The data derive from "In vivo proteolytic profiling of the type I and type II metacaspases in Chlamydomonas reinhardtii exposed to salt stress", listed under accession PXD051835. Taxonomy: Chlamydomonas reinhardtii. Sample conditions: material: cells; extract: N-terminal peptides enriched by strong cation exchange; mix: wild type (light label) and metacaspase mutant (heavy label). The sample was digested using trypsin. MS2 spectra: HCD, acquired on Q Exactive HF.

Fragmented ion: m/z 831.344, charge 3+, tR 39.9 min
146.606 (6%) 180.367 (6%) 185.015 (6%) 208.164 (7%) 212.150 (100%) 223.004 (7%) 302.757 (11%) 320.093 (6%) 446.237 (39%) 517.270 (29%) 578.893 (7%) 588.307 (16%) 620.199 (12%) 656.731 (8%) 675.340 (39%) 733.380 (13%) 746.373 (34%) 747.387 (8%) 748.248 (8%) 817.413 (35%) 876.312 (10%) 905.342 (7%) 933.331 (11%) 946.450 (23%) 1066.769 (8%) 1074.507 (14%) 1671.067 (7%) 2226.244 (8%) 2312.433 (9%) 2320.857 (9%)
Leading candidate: M[Oxidation]DGGGGEQQGGGGEGGAGAEAASAAPSSR
Probability: 0.90
Other contenders: n/a
Formula: C94H150N34O44S
Calculated mass: 2491.0266 Da
Intensity explained: 56%
Bonds covered: 13 of 28
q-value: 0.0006
Stretches of unproven order: M1-G3, G4-E7, G11-A17, G18-A19, P26-R29
Assigned peaks: y4 (446.237), y5 (517.270), y6 (588.307), y7 (675.340), y8 (746.373), y9 (817.413), y10 (946.450), y12 (1074.507), b3 (320.093), b7 (620.199), b8 (748.248), b9 (876.312), b10 (933.331), a10 (905.342)